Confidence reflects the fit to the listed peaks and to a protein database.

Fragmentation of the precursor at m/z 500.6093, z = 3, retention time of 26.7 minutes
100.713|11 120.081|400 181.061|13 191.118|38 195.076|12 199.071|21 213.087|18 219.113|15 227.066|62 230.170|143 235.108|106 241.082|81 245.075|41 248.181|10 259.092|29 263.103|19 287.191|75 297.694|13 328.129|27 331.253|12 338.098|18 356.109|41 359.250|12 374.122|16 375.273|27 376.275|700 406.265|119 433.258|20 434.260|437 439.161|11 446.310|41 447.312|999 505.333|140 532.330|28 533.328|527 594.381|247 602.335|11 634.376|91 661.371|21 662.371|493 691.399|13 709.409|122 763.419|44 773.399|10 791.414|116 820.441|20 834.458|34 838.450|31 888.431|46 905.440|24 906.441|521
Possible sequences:
1. [TMT6plex]-GFVEEDFAK[TMT6plex] 0.99
PTMs: a TMT 6/10/11-plex tag on the N-terminus and a TMT 6/10/11-plex tag on K9; Elemental formula: C64[13C]8H108N12[15N]2O20; Calculated monoisotopic mass: 1498.8073 Da; Matched intensity: 94%; Residues whose order the peaks leave open: none
Annotated peaks:
| m/z | ion |
|---|---|
| 376.275 | y1 |
| 447.312 | y2 |
| 594.381 | y3 |
| 297.694 | y3++ |
| 709.409 | y4 |
| 838.450 | y5 |
| 287.191 | b1 |
| 434.260 | b2 |
| 533.328 | b3 |
| 662.371 | b4 |
| 791.414 | b5 |
| 906.441 | b6 |
| 359.250 | y1-NH3 |
| 691.399 | y4-H2O |
| 820.441 | y5-H2O |
| 773.399 | b5-H2O |
| 888.431 | b6-H2O |
| 406.265 | a2 |
| 505.333 | a3 |
| 634.376 | a4 |
| 763.419 | a5 |
| 191.118 | internal FA-CO |
| 219.113 | internal FA |
| 227.066 | internal ED-H2O |
| 235.108 | internal DF-CO |
| 241.082 | internal EE-H2O |
| 245.075 | internal ED |
| 259.092 | internal EE |
| 263.103 | internal DF |
| 356.109 | internal EED-H2O |
| 374.122 | internal EED |
| 120.081 | immonium F |
| 230.170 | whole tag |

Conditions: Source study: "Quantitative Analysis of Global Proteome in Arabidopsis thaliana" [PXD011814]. This sample is of Arabidopsis thaliana origin. The sample: material: seedling. Protein digestion was performed with trypsin. The instrument was Q Exactive, and the fragmentation method was HCD.